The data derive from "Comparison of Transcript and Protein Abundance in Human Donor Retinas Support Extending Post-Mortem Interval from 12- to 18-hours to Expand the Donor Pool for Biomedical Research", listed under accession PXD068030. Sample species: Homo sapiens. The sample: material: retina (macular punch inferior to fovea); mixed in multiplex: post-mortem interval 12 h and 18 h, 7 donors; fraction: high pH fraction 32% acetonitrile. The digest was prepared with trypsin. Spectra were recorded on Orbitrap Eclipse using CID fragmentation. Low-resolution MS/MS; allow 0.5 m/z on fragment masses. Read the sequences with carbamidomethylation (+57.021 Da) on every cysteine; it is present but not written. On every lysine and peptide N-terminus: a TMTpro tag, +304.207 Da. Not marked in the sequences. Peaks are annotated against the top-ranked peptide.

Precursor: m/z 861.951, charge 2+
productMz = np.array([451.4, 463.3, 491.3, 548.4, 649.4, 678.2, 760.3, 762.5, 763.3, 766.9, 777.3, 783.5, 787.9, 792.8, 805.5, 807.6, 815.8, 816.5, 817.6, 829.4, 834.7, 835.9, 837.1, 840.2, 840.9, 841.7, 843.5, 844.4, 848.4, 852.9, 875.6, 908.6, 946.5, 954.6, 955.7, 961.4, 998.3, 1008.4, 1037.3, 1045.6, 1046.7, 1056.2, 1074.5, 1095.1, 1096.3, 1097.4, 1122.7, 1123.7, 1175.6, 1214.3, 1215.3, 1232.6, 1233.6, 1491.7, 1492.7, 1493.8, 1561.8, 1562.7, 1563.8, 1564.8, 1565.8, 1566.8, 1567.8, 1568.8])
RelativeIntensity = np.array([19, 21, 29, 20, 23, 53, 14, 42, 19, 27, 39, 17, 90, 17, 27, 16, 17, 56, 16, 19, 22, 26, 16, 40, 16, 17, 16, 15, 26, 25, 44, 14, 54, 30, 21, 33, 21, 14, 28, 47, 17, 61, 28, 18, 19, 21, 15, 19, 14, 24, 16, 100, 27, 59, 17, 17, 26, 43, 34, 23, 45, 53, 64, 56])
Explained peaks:
- 678.2: y6
- 777.3: y7
- 848.4: y8
- 961.4: y9
- 1074.5: y10
- 1175.6: y11
- 1232.6: y12
- 491.3: b1
- 548.4: b2
- 649.4: b3
- 762.5: b4
- 875.6: b5
- 946.5: b6
- 1045.6: b7
- 1491.7: b11
- 760.3: y7-NH3
- 463.3: a1
- 852.9: prec-H2O 2+
- 763.3: b4 isotope
- 1046.7: b7 isotope
- 1233.6: y12 isotope
- 1492.7: b11 isotope
ID: WGTLLAVGCNDGR
How sure: 0.99
Also possible: none
Formula: C68[13C]7H120N20[15N]2O22S
Calculated mass: 1721.8844 Da
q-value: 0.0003
Source protein: Retinoblastoma-binding protein 5 (RBBP5, Q15291)
Stretches of unproven order: G8-D11, G12-R13